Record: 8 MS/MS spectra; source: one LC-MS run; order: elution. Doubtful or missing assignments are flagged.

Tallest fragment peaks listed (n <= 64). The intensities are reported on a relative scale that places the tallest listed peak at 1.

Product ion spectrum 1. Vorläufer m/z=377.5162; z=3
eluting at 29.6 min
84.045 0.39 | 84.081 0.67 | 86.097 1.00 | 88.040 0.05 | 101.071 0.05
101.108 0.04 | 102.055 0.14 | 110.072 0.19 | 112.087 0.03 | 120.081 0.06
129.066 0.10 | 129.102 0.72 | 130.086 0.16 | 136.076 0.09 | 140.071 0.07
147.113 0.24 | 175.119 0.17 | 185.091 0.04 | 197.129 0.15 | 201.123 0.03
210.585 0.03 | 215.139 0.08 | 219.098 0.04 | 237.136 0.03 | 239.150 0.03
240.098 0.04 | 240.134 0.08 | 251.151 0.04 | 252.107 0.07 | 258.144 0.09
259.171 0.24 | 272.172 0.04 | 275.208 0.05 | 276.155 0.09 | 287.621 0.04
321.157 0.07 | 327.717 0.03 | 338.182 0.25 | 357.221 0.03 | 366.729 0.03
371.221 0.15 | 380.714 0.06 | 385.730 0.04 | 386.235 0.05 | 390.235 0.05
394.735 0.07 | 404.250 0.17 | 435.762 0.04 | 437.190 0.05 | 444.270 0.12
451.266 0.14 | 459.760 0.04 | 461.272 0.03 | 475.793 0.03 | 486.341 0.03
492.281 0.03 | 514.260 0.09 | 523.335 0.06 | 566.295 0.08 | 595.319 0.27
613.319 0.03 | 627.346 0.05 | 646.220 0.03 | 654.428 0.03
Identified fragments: y1+ at 175.119, y2+ at 338.182, y3+ at 451.266, y4+ at 566.295, b3+ at 252.107, b5+ at 437.190, b5++ at 219.098, y2-NH3+ at 321.157, b5-NH3++ at 210.585, immonium Q-NH3 at 84.045, immonium L/I at 86.097, immonium D at 88.040, immonium Q at 101.071, immonium H at 110.072, immonium R-NH3 at 112.087, immonium Y at 136.076
Possible identities:
* GGHGQQDLYR (confidence 0.99)
Modified residues: none; Elemental formula: C47H71N17O16

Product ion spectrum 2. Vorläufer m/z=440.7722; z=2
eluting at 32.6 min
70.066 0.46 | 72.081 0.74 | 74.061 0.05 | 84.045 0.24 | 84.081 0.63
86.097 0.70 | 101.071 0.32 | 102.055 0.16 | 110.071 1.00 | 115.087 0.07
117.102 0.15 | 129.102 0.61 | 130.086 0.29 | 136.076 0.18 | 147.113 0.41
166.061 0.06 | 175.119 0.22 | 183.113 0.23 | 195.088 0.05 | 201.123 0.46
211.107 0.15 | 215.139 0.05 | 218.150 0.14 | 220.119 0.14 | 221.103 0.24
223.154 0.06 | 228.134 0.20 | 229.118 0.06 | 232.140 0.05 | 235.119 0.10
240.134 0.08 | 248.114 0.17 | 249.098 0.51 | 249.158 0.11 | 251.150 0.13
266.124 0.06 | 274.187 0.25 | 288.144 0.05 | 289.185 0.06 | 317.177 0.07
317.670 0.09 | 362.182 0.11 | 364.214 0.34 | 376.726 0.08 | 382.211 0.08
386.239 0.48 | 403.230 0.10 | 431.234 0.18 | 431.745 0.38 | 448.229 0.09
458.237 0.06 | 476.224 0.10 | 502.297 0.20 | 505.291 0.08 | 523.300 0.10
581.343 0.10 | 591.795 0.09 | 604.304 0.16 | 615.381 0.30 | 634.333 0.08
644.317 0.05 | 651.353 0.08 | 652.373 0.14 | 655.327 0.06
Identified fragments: y1+ at 147.113, y6++ at 376.726, y1-H2O+ at 129.102, y1-NH3+ at 130.086, b2-NH3+ at 240.134, immonium Q-NH3 at 84.045, immonium K-NH3 at 84.081, immonium L/I at 86.097, immonium Q at 101.071, immonium H at 110.071
Possible identities:
* KQLNHIK (confidence 0.75)

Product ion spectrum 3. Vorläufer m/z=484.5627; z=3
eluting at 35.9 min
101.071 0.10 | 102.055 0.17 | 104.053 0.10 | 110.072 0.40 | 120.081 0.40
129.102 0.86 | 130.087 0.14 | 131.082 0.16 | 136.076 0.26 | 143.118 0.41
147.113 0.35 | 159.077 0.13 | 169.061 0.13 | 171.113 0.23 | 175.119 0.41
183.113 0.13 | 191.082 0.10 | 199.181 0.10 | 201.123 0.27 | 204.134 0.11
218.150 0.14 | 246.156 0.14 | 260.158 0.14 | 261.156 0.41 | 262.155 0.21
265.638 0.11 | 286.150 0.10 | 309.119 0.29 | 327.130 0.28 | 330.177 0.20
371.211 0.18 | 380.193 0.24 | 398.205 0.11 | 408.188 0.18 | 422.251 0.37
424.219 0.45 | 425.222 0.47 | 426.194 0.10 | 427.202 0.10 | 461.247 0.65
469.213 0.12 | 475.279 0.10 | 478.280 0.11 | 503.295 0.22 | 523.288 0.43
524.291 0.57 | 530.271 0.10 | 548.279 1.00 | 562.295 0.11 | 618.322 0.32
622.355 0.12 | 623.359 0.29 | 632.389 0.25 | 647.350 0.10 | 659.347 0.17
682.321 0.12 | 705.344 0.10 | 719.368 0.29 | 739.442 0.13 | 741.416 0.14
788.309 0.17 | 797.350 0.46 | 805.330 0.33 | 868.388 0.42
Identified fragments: y1+ at 175.119, y4+ at 461.247, y5+ at 548.279, y6+ at 647.350, b7+ at 805.330, y2-NH3+ at 286.150, y5-H2O+ at 530.271, y5-H2O++ at 265.638, b7-NH3+ at 788.309, immonium Q at 101.071, immonium M at 104.053
Possible identities:
* KMQMDGNVSGTQR (confidence 0.90)
Modified residues: none; Elemental formula: C56H98N20O21S2; Protein's organism: Homo sapiens
Probable second peptide in the scan: EGGTVVYGGK, charge 2, m/z 483.75; its peaks: y1+ at 147.113, y2+ at 204.134, y3+ at 261.156, y4+ at 424.219, y5+ at 523.288, y6+ at 622.355

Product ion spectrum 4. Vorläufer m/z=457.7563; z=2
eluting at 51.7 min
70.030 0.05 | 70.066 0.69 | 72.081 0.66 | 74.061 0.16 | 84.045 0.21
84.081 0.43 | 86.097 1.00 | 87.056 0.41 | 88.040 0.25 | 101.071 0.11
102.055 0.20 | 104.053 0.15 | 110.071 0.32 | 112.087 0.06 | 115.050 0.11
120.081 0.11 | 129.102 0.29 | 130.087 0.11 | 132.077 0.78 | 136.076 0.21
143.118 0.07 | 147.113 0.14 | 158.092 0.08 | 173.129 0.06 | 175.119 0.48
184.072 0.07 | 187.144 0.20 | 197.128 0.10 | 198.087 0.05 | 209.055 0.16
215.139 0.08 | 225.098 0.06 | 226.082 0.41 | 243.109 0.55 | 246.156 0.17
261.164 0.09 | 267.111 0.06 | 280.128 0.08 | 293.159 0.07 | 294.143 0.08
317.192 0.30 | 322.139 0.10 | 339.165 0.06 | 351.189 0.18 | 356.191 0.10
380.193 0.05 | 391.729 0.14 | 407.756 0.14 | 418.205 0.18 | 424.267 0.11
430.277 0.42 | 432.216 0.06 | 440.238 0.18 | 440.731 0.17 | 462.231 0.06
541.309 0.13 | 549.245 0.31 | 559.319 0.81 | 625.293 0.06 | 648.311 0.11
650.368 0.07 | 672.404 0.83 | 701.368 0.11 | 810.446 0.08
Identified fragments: y1+ at 175.119, y2+ at 246.156, y3+ at 317.192, y4+ at 430.277, y5+ at 559.319, y6+ at 672.404, b2+ at 243.109, b3+ at 356.191, y1-NH3+ at 158.092, y5-H2O+ at 541.309, y7-H2O++ at 391.729, b2-H2O+ at 225.098, b2-NH3+ at 226.082, b3-NH3+ at 339.165, a1+ at 87.056, immonium E-H2O at 84.045, immonium L/I at 86.097, immonium Q at 101.071, immonium E at 102.055, immonium R-NH3 at 112.087
Possible identities:
* NQLELAAR (confidence 0.99)
Modified residues: none; Elemental formula: C38H67N13O13; Protein's organism: Homo sapiens

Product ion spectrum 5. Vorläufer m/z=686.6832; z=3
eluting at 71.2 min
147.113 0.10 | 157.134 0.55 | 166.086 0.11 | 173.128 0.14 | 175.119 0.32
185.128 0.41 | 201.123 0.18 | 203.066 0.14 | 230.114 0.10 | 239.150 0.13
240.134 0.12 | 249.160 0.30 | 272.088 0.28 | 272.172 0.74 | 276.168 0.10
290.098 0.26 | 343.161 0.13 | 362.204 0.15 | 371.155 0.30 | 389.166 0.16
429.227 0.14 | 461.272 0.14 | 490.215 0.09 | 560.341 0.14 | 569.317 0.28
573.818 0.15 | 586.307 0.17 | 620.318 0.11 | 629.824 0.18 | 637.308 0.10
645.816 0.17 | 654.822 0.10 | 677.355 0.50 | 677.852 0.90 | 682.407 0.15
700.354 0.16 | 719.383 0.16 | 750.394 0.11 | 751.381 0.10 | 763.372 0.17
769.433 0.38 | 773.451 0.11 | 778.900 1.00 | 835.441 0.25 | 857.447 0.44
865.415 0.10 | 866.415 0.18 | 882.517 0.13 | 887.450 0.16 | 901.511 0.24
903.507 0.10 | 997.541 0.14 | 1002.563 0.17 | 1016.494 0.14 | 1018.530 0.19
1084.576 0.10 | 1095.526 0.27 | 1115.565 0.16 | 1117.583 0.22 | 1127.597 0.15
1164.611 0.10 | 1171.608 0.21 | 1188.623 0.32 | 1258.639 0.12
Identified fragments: y1+ at 175.119, y8+ at 857.447, y8++ at 429.227, y11+ at 1164.611, y15++ at 778.900, y16++ at 835.441, b2+ at 203.066, b3+ at 290.098, b4+ at 389.166, b3-H2O+ at 272.088, b4-H2O+ at 371.155
Possible identities:
* SDSVLPASHGHLPQAGSLER (confidence 0.90)
Modified residues: none; Elemental formula: C87H140N28O30
Probable second peptide in the scan: AIADTGANVVVTGGK, charge 2, m/z 686.87; its peaks: y1+ at 147.113, b2+ at 185.128, y4+ at 362.204, y5+ at 461.272, y6+ at 560.341, y8+ at 773.451, y10+ at 901.511, y11+ at 1002.563, y12+ at 1117.583, y13+ at 1188.623

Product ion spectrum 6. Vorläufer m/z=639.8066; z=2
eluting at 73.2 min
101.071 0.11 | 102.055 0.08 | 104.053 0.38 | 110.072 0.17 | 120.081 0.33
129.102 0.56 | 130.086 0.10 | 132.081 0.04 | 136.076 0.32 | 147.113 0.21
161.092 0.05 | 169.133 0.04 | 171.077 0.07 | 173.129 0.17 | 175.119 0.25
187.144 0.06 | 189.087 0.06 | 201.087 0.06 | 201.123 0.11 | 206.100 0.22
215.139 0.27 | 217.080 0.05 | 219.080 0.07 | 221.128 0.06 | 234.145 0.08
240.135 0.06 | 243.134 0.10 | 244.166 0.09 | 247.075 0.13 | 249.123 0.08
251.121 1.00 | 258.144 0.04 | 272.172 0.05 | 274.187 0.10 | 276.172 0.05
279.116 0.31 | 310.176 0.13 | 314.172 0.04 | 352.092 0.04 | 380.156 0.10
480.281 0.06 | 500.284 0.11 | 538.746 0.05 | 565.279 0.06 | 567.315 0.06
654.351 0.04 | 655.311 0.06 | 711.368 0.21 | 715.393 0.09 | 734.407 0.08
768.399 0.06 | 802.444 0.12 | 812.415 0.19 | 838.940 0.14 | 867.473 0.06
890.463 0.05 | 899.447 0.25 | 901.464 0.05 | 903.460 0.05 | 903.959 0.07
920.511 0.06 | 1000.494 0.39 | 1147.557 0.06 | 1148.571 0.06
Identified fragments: y1+ at 147.113, y2+ at 310.176, y4+ at 480.281, y5+ at 567.315, y6+ at 654.351, y7+ at 711.368, y8+ at 812.415, y9+ at 899.447, y10+ at 1000.494, y11+ at 1147.557, b2+ at 279.116, y1-H2O+ at 129.102, y1-NH3+ at 130.086, y11-H2O++ at 565.279, a2+ at 251.121, internal TS-CO at 161.092, internal TS-H2O at 171.077, internal TS at 189.087, internal FT-CO at 221.128, internal SGL-H2O at 240.135, internal FT at 249.123, internal SGL at 258.144, immonium M at 104.053, immonium F at 120.081, immonium Y at 136.076, y11+ M+1 at 1148.571
Possible identities:
* MFTSTGSSGLYK (confidence 0.99)
Modified residues: none; Elemental formula: C56H87N13O19S

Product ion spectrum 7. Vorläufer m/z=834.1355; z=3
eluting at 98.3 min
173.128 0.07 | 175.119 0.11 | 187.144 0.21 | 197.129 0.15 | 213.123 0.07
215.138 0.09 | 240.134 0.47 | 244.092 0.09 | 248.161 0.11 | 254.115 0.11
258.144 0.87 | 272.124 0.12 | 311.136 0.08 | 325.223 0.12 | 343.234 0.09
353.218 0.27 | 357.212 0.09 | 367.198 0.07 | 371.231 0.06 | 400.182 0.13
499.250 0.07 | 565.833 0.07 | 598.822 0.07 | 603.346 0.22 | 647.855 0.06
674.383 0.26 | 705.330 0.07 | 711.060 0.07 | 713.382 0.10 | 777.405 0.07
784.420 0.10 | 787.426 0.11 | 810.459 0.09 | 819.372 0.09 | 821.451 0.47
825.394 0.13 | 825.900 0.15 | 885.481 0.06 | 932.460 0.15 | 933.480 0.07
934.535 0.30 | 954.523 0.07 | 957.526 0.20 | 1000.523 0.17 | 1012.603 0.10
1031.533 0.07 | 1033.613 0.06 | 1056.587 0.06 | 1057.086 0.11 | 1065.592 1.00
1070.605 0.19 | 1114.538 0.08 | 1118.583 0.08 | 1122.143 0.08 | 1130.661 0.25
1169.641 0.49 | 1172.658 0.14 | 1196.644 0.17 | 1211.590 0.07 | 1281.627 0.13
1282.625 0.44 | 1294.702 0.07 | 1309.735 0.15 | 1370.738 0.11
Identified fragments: y2+ at 248.161, y6+ at 603.346, y7+ at 674.383, y8+ at 821.451, y9+ at 934.535, y10+ at 1033.613, y11+ at 1130.661, y11++ at 565.833, y20++ at 1065.592, y21++ at 1122.143, y22++ at 1172.658, b3+ at 258.144, b4+ at 371.231, b9+ at 1012.603, b13+ at 1370.738, y3-H2O+ at 343.234, y20-H2O++ at 1056.587, y20-NH3++ at 1057.086, b3-H2O+ at 240.134, b4-H2O+ at 353.218, internal TI-CO at 187.144, internal PV at 197.129, internal TI at 215.138, internal PSS-H2O at 254.115, internal PSS at 272.124
Possible identities:
* GVTIPYRPKPSSSPVIFAGGQLTK (confidence 0.90)
Modified residues: none; Elemental formula: C115H186N30O32; Protein's organism: Mus musculus
Probable second peptide in the scan: EAQAVPATLPELEATK, charge 2, m/z 834.45; its peaks: b4+ at 400.182, b5+ at 499.250, y7+ at 787.426, y11+ at 1169.641

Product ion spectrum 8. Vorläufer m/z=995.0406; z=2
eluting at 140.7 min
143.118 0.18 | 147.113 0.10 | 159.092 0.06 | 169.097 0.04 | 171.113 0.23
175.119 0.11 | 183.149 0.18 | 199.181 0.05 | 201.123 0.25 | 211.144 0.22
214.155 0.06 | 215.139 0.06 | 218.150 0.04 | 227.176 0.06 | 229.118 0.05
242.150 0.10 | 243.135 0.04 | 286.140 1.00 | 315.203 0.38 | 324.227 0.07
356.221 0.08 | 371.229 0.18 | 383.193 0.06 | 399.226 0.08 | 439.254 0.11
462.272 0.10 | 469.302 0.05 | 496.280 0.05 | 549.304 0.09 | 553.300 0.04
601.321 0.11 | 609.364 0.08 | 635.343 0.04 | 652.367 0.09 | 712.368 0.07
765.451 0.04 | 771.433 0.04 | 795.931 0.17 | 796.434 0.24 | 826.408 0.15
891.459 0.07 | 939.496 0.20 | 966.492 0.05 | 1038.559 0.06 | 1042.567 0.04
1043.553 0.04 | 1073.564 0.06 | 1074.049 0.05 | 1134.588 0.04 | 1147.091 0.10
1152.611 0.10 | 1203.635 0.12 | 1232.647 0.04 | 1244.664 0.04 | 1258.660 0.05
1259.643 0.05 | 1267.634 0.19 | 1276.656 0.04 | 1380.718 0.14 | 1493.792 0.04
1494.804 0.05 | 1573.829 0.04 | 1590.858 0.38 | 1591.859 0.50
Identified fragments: y1+ at 147.113, y2+ at 218.150, y3+ at 315.203, y4+ at 462.272, y5+ at 549.304, y6+ at 712.368, y7+ at 826.408, y8+ at 939.496, y9+ at 1038.559, y10+ at 1152.611, y11+ at 1267.634, y12+ at 1380.718, y13+ at 1493.792, y14+ at 1590.858, y14++ at 795.931, b2+ at 171.113, b3+ at 286.140, b4+ at 399.226, b5+ at 496.280, b6+ at 609.364, y2-NH3+ at 201.123, y10-H2O+ at 1134.588, y14-NH3+ at 1573.829, a2+ at 143.118, a4+ at 371.229, internal PA at 169.097, internal IP-CO at 183.149, internal LL-CO at 199.181, internal IP at 211.144, internal LL at 227.176, internal LD at 229.118, internal IPL at 324.227, internal LDIP at 439.254, internal PLLDN at 553.300, internal PLLDNV at 652.367, y14++ M+1 at 796.434, y13+ M+1 at 1494.804, y14+ M+1 at 1591.859
Possible identities:
* GLDIPLLDNVINYSFPAK (confidence 0.99)
Modified residues: none; Elemental formula: C93H145N21O27

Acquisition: The study covers Homo sapiens and Mus musculus. Enzyme: trypsin. For these measurements the instrument was Q Exactive.